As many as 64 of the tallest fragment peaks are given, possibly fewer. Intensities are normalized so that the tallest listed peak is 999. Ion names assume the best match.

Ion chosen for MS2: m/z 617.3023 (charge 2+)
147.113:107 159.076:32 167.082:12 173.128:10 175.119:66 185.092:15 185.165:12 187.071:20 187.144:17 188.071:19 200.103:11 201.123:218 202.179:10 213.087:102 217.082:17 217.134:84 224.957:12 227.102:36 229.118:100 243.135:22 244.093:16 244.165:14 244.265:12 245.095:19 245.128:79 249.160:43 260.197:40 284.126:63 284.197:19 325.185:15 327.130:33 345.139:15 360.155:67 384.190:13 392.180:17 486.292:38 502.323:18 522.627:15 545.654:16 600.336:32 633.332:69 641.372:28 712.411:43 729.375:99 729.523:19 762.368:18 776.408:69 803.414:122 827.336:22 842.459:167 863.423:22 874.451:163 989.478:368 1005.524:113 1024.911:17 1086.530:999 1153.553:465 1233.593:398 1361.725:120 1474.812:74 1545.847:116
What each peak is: 147.113 -> y1; 260.197 -> y2; 502.323 -> y4; 803.414 -> y7; 874.451 -> y8; 989.478 -> y9; 1086.530 -> y10; 245.128 -> b2; 360.155 -> b3; 217.134 -> a2; 1233.593 -> precursor; 159.076 -> int(DA-CO); 185.092 -> int(PD-CO); 187.071 -> int(DA); 213.087 -> int(PD); 243.135 -> int(EL); 244.093 -> int(DAG); 284.126 -> int(PDA)
Ranking: {"FPDAGEDELLK": 0.99}
Mods: none
Elemental formula: C55H84N12O20
Theoretical neutral mass: 1232.5925 Da
Mass error: -2.0 ppm
Explained intensity: 54%
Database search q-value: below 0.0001
From protein: Ras GTPase-activating-like protein IQGAP1 (Iqgap1, Q9JKF1)
Location: 1175-1185
Measured neutral mass: 1232.590 Da
Residues whose order the peaks leave open: G5-D7, E8-L9

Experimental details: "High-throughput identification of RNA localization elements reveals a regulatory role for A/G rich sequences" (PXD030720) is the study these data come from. This sample is of Mus musculus origin. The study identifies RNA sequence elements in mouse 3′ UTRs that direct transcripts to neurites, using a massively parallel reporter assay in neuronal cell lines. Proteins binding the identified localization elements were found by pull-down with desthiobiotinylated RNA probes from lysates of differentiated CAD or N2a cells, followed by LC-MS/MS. Sample conditions: material: RNA pull-down eluate from differentiated neuronal cell lysate; extract: desthiobiotinylated RNA affinity purification. The digesting enzyme was trypsin. These spectra were measured on Q Exactive HF. Where isotope peaks gave a fragment's charge, it was converted to its singly charged m/z.